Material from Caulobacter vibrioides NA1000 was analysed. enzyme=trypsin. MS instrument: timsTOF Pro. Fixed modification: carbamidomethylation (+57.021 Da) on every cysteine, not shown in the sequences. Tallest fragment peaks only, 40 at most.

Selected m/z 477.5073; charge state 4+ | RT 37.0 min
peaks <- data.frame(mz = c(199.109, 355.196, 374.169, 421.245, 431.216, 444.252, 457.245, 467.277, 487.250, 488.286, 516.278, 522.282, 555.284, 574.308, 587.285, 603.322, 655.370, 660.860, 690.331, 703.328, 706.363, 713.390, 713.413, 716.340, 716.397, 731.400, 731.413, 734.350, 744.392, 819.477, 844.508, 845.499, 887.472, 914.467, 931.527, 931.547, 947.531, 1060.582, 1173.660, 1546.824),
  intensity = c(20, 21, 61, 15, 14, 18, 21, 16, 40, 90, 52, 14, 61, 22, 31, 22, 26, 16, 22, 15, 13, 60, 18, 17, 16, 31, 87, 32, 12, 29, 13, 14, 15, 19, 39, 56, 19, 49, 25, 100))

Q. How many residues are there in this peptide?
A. Residues: 16.

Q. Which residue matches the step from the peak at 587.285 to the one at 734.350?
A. The observed gap, 147.065, agrees with the residue mass of phenylalanine (F), 147.068.

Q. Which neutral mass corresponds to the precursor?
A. By the relation M = (m/z − 1.00728) × 4, M is 1906.000 Da.

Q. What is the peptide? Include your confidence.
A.
1) MTKPEFIESLSRPPFK | near certain, 99%

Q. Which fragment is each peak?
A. y13 (1546.824), y4 (488.286), y6 (731.413), int PEF (374.169), y13 3+ (516.278), y9 (1060.582), int PEFI (487.250), y8 (931.527), b6 (734.350), b5 (587.285), y10 (1173.660), int KPE (355.196), int SLSR (444.252), y6-H2O (713.413), b6-H2O (716.340), y11 2+ (660.860), y12-H2O 2+ (716.397), int PEFIES (703.328), y9-NH3 2+ (522.282), y7 (844.508), a6 (706.363)